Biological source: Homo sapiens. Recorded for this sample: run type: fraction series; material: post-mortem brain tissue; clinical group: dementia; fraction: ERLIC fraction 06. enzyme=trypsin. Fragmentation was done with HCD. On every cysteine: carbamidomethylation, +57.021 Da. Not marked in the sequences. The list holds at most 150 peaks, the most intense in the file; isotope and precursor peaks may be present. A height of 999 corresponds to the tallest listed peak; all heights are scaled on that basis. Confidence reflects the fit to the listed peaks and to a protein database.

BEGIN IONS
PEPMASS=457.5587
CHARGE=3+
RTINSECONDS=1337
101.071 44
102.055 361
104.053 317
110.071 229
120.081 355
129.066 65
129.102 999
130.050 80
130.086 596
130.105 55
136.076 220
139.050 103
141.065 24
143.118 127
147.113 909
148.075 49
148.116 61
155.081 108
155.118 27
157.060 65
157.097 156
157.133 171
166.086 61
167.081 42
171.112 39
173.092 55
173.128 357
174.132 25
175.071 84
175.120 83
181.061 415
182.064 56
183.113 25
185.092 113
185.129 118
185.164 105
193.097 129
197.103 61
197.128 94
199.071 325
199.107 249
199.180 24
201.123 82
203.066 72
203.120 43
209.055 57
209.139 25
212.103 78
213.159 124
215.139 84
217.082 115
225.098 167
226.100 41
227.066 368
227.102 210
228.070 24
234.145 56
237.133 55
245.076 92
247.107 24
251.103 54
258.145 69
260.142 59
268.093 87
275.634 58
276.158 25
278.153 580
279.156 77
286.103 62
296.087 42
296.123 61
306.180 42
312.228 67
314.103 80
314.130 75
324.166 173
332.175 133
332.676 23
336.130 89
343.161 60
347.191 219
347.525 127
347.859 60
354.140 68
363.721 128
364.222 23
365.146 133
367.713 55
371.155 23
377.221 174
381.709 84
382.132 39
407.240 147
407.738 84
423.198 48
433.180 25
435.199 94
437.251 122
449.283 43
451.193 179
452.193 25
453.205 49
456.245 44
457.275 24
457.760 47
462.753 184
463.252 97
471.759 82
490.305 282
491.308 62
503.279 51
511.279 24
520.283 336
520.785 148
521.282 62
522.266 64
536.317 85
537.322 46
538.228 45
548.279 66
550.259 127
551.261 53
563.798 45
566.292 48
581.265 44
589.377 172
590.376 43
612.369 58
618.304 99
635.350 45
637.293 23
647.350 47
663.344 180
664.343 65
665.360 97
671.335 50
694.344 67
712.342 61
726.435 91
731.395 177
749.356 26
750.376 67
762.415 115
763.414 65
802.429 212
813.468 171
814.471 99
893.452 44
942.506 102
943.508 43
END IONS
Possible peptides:
1. EDSPQ[Deamidated]SHVLVMK [0.99]
Mods: deamidation on Q5 | Molecular formula: C58H95N15O21S | Calculated monoisotopic mass: 1369.6548 Da | Bonds covered: 10 of 11 | From protein: Sodium/potassium-transporting ATPase subunit alpha-2 (ATP1A2, P50993) | Location: 494-505 | Protein's organism: Homo sapiens | Precursor neutral mass: 1369.654 Da | Residues the ladder does not order: E1-D2
Peak annotations:
- a(1), 102.06
- immonium M, 104.05
- immonium H, 110.07
- y(1)-H2O, 129.10
- y(1)-NH3, 130.09
- y(1)-H2O iso1, 130.11
- y(1), 147.11
- y(1) iso1, 148.12
- a(2), 217.08
- b(2)-H2O, 227.07
- b(2)-H2O iso1, 228.07
- b(2), 245.08
- y(2)-H2O, 260.14
- y(2), 278.15
- y(2) iso1, 279.16
- internal-VLV, 312.23
- internal-SHV, 324.17
- internal-Q[Deamidated]SH-H2O, 336.13
- y(9)+++, 347.19
- y(9)+++ iso1, 347.53
- y(9)+++ iso2, 347.86
- internal-Q[Deamidated]SH, 354.14
- y(6)++, 363.72
- y(6)++ iso1, 364.22
- y(3), 377.22
- y(7)++, 407.24
- y(7)++ iso1, 407.74
- internal-SHVL, 437.25
- internal-HVLV, 449.28
- internal-PQ[Deamidated]SH, 451.19
- internal-PQ[Deamidated]SH iso1, 452.19
- y(8)-H2O++, 462.75
- y(8)-H2O++ iso1, 463.25
- y(8)++, 471.76
- y(4), 490.31
- y(4) iso1, 491.31
- y(9)-H2O++, 511.28
- y(9)++, 520.28
- y(9)++ iso1, 520.79
- y(9)++ iso2, 521.28
- internal-PQ[Deamidated]SHV, 550.26
- internal-PQ[Deamidated]SHV iso1, 551.26
- y(10)++, 563.80
- y(5), 589.38
- y(5) iso1, 590.38
- internal-PQ[Deamidated]SHVL, 663.34
- internal-PQ[Deamidated]SHVL iso1, 664.34
- y(6), 726.44
- y(7), 813.47
- y(7) iso1, 814.47
- y(8), 942.51
- y(8) iso1, 943.51